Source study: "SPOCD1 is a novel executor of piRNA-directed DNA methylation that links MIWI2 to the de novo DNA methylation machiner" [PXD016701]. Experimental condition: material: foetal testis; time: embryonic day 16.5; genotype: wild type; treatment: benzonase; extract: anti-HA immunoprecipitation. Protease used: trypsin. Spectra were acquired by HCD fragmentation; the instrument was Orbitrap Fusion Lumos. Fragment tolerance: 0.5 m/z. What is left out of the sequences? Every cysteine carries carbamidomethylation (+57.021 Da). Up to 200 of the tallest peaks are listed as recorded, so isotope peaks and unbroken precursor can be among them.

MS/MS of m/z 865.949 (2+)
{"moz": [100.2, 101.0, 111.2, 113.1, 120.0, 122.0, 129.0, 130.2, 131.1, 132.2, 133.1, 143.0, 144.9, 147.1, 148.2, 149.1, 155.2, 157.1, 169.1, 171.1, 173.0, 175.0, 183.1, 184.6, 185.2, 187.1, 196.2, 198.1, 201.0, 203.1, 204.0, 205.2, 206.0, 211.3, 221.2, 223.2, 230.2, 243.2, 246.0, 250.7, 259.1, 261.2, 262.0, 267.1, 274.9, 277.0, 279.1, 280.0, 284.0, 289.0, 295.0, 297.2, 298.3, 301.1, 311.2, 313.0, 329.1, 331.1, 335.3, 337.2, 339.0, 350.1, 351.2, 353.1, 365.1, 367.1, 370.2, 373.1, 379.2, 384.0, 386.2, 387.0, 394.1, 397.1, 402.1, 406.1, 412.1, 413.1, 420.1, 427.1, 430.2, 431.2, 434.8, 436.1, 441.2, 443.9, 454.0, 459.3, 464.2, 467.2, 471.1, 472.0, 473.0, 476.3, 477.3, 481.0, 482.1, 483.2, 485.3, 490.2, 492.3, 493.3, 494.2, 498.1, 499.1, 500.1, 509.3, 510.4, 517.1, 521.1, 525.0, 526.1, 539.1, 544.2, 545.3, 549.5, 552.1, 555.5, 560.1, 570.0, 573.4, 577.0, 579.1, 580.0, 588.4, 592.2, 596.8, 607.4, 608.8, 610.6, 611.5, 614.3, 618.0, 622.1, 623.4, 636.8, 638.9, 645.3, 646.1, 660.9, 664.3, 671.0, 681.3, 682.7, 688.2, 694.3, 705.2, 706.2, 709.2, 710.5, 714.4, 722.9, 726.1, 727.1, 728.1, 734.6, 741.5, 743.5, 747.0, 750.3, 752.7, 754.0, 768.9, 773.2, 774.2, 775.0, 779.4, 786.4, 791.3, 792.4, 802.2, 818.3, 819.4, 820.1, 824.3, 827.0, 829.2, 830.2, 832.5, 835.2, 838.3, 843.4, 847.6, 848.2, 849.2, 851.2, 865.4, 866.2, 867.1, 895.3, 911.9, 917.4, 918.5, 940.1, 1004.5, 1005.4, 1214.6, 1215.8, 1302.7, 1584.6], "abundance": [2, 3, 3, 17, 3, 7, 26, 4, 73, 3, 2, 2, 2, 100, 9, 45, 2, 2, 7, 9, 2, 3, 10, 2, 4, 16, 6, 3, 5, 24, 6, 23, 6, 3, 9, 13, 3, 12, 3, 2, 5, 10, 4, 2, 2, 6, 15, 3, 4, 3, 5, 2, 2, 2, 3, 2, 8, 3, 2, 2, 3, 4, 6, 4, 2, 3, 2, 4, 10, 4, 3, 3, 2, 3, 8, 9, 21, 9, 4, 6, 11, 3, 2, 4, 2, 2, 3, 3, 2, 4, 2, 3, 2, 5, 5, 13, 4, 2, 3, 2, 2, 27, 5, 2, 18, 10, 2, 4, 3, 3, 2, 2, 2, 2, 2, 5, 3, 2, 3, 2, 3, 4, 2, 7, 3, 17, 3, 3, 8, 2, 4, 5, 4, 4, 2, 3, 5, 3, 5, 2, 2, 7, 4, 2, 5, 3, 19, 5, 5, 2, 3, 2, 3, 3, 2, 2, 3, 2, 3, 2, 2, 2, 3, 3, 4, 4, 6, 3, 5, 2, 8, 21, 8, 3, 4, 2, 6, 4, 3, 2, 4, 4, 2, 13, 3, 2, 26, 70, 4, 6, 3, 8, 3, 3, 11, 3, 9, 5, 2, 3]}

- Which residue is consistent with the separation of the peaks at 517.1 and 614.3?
  The spacing of 97.2 matches proline (P), whose residue mass is 97.1.

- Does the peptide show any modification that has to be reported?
  Yes, this peptide carries acetylation on the N-terminus.

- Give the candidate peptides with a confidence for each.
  {"(ac)-GDNTSPISVILVSSGSR": "confident"}

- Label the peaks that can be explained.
    175.0 y1+
  187.1 a2+
  329.1 b3+
  402.1 a4+
  406.1 y4+
  412.1 b4-H2O+
  430.2 b4+
  431.2 b4+ iso1
  493.3 y5+
  494.2 y5+ iso1
  499.1 b5-H2O+
  517.1 b5+
  592.2 y6+
  614.3 b6+
  705.2 y7+
  706.2 y7+ iso1
  709.2 b7-H2O+
  818.3 y8+
  819.4 y8+ iso1
  917.4 y9+
  918.5 y9+ iso1
  1004.5 y10+
  1005.4 y10+ iso1
  1214.6 y12+
  1215.8 y12+ iso1

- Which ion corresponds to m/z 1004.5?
  Peak m/z 1004.5 -> y10+: the last 10 residues (SVILVSSGSR), charge 1+.